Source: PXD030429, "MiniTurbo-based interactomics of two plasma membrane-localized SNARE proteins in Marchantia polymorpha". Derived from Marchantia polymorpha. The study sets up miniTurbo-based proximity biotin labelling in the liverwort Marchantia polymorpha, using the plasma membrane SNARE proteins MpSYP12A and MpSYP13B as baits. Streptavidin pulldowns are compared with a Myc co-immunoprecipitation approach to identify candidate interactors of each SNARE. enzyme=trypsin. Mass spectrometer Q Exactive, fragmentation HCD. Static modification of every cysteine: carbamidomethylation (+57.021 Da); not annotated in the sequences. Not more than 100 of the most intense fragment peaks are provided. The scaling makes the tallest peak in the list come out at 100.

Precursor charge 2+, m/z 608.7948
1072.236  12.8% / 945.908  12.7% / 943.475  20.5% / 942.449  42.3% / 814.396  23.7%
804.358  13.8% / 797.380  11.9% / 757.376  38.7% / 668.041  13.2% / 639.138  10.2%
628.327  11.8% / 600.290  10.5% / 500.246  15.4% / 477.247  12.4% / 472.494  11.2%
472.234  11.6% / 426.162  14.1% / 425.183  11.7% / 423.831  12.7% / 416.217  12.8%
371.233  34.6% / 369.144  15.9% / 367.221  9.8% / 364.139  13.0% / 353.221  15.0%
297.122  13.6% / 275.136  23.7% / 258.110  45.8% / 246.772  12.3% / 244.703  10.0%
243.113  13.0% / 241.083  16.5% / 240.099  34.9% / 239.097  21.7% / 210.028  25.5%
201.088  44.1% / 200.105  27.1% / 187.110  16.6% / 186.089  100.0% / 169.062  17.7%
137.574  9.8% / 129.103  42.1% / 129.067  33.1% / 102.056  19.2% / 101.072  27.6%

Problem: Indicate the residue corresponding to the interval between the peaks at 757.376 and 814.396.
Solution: Observed difference: 57.020. Matching residue: glycine (G). Residue mass: 57.021.

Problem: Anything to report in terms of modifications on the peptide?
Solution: No, none to report.

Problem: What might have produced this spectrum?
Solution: KLEEQEGQGQA
Match confidence: near certain

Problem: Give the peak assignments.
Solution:
- 275.136: y3 +GQA
- 371.233: b3 +KLE
- 628.327: b5 +EQ
- 757.376: b6 +E
- 814.396: b7 +G
- 942.449: b8 +Q
- 500.246: b9^2+ +G
- 200.105: y2-18
- 201.088: y2-17
- 258.110: y3-17
- 353.221: b3-18
- 797.380: b7-17
- 600.290: parent-17^2+
- 101.072: immonium Q
- 102.056: immonium E

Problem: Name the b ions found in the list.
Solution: b3, b5, b6, b7, b8 and b9.

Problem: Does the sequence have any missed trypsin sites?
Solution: The peptide has 1, after K1.

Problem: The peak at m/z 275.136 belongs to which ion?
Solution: m/z 275.136 represents y3, namely the last 3 residues (GQA), charge 1+.